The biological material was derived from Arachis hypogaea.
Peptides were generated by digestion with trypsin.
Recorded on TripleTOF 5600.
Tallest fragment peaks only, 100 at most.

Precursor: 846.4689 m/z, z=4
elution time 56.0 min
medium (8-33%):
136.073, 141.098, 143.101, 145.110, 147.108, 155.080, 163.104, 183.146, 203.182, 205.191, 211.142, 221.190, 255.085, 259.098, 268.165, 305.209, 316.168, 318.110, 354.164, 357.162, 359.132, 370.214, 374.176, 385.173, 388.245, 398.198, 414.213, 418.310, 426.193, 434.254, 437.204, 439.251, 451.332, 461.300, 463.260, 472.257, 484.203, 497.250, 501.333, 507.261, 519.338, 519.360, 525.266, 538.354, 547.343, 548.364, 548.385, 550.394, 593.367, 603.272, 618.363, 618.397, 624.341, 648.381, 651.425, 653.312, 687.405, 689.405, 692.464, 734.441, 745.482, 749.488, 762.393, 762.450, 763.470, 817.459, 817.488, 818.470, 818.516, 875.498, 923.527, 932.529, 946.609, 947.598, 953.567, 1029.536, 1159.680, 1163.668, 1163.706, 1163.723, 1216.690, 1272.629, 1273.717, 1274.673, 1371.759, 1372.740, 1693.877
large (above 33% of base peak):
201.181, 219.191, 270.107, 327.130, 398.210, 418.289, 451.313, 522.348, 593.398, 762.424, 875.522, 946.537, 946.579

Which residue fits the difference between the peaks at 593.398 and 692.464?
That is a gap of 99.066, so it matches valine (V) (residue mass 99.068).

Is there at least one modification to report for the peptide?
Yes, the peptide is modified: an iTRAQ 8-plex tag on the N-terminus and an iTRAQ 8-plex tag on K28.

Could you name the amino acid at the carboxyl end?
Lysine, symbol K.

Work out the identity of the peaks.
451.313 y1 +K[iTRAQ8plex]
522.348 y2 +A
593.398 y3 +A
692.464 y4 +V
749.488 y5 +G
953.567 y7 +GF
1163.706 y9 +PL
689.405 y11++ +DV
418.289 b1 +[iTRAQ8plex]-I
519.338 b2 +T
648.381 b3 +E
762.424 b4 +N
875.522 b5 +I
946.537 b6 +A
1371.759 b11
501.333 b2-H2O
268.165 int PLG
270.107 int PGD
318.110 int MAD
327.130 int PGDG
426.193 int PGDGV
525.266 int PGDGVV
305.209 whole tag

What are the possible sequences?
[iTRAQ8plex]-ITENIAPGDGVVVFSMADVPLGFGVAAK[iTRAQ8plex]
Certainty: 99%

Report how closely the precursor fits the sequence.
That is an error of -0.1 ppm, since the calculated m/z is 846.4690.

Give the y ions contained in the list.
y1, y2, y3, y4, y5, y7, y9 and y11.